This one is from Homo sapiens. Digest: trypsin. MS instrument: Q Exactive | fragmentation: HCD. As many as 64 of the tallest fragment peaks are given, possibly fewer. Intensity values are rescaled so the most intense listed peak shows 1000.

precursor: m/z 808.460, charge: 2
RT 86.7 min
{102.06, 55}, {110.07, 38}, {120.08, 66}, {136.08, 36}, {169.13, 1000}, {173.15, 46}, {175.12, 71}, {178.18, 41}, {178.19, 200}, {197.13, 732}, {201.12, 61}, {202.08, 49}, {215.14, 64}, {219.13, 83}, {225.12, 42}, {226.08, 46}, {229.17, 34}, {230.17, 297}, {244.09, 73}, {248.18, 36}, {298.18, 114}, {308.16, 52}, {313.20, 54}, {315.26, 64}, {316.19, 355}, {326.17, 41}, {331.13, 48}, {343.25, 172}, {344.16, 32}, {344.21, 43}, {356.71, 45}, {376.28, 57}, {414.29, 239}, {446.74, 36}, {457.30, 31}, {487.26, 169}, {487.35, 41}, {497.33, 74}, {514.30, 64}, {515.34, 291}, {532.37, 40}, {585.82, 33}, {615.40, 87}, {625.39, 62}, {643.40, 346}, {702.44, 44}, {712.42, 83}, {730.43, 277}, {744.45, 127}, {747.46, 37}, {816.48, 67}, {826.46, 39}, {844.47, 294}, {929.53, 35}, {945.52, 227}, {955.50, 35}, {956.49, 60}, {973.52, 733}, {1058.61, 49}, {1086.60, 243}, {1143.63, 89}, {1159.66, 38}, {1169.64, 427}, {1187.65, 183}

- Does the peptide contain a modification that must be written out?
  Yes, the peptide is modified: a TMT 6/10/11-plex tag on the N-terminus.

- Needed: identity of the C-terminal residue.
  T, that is, threonine.

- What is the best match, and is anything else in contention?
  (tmt)-LATQSNEITIPVT
Certainty: 0.99

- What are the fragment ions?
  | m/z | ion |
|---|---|
| 102.06 | y1-H2O |
| 169.13 | internal PV-CO |
| 197.13 | internal PV |
| 201.12 | y2-H2O |
| 202.08 | internal SN |
| 215.14 | internal IT |
| 219.13 | y2 |
| 226.08 | internal NE-H2O |
| 230.17 | cleaved tag |
| 244.09 | internal NE |
| 298.18 | y3-H2O |
| 315.26 | a1 |
| 316.19 | y3 |
| 331.13 | internal SNE |
| 343.25 | b1 |
| 414.29 | b2 |
| 487.35 | a3 |
| 497.33 | b3-H2O |
| 515.34 | b3 |
| 615.40 | a4 |
| 625.39 | b4-H2O |
| 643.40 | b4 |
| 702.44 | a5 |
| 712.42 | b5-H2O |
| 730.43 | b5 |
| 816.48 | a6 |
| 826.46 | b6-H2O |
| 844.47 | b6 |
| 945.52 | a7 |
| 955.50 | b7-H2O |
| 956.49 | b7-NH3 |
| 973.52 | b7 |
| 1058.61 | a8 |
| 1086.60 | b8 |
| 1159.66 | a9 |
| 1169.64 | b9-H2O |
| 1187.65 | b9 |

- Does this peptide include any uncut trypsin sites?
  No.

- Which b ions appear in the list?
  b1, b2, b3, b4, b5, b6, b7, b8 and b9.